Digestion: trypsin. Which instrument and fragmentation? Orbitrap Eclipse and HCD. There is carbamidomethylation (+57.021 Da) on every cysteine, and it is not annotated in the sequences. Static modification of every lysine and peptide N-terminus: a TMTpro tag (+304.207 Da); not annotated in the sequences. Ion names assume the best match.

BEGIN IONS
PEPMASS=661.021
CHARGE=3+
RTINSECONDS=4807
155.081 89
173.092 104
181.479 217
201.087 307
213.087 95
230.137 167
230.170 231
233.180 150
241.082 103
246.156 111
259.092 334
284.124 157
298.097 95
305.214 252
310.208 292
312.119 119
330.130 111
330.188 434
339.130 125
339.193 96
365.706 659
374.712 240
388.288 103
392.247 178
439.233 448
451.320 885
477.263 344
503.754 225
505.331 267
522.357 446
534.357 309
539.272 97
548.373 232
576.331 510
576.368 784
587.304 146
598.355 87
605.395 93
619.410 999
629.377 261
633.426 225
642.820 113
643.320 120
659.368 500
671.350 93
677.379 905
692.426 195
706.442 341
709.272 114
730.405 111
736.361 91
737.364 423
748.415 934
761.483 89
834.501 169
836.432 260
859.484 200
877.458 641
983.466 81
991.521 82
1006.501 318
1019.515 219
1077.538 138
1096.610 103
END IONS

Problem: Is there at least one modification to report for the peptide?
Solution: Yep: oxidation on M11.

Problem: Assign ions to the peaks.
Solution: {"451.320": "y1 +K", "598.355": "y2 +M(+15.99)", "392.247": "b1 +S", "505.331": "b2 +L", "576.368": "b3 +A", "859.484": "b6 +PGE", "1019.515": "b7 +C", "642.820": "b9++ +HQ", "534.357": "y2-CH4SO", "633.426": "y3-CH4SO", "761.483": "y4-CH4SO", "548.373": "a3", "991.521": "a7", "305.214": "whole tag", "643.320": "b9++ M+1"}

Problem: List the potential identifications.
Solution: SLAPGECHQVM(+15.99)K
Assignment confidence: 99%
Other candidates: n/a

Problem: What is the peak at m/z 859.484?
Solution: The ion b6 accounts for m/z 859.484: the first 6 residues (SLAPGE), charge 1+.